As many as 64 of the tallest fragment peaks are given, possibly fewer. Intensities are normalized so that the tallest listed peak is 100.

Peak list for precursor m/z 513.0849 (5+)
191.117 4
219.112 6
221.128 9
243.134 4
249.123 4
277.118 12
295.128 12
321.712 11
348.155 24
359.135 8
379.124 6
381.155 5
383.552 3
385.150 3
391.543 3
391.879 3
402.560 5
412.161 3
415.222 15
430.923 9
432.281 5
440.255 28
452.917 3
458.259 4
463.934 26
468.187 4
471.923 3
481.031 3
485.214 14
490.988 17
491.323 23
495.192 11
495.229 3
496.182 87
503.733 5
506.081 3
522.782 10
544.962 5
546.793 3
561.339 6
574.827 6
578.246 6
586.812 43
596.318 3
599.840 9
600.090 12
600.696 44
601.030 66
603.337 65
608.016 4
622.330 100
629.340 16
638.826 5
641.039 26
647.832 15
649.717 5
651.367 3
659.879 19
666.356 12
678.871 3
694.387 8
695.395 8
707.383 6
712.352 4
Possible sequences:
1. ATKLFPKFSQGLAQDPTTRRIW, 90%
Mods: none
Calculated monoisotopic mass: 2560.3914 Da
Mass error: -1.3 ppm
Explained intensity: 41%
Backbone bonds with an ion: 7 of 21
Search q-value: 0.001
Protein: Photosystem I P700 chlorophyll a apoprotein A2 (psaB, P09144)
Position in protein: 2-23
Organism: Chlamydomonas reinhardtii
Order taken from the database: A1-F5, P6-Q10, P16-W22
Matched peaks:
- 383.55: b10³⁺
- 391.54: y9³⁺
- 391.88: y9³⁺ iso1
- 402.56: b11³⁺
- 415.22: y10³⁺
- 440.26: b12³⁺
- 452.92: y11³⁺
- 463.93: b13³⁺
- 471.92: y12³⁺
- 522.78: y8²⁺
- 544.96: b15³⁺
- 561.34: b5
- 574.83: b10²⁺
- 586.81: y9²⁺
- 603.34: b11²⁺
- 622.33: y10²⁺
- 651.37: b12-NH3²⁺
- 659.88: b12²⁺
- 678.87: y11²⁺
- 695.40: b13²⁺
- 707.38: y12²⁺

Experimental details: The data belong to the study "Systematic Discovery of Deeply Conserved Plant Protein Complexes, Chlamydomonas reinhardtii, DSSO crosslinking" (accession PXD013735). Sample source (organism): Chlamydomonas reinhardtii. Sample details: run type: fraction series; strain: UTEX 90; material: whole-cell native extract; treatment: DSSO crosslinking (0.5 mM, 1 hour); extract: size exclusion chromatography fraction of native extract; fraction: SEC fraction 6. Proteolytic enzyme: chymotrypsin. Peptides were fragmented with CID and the spectra were recorded on Orbitrap Fusion Lumos.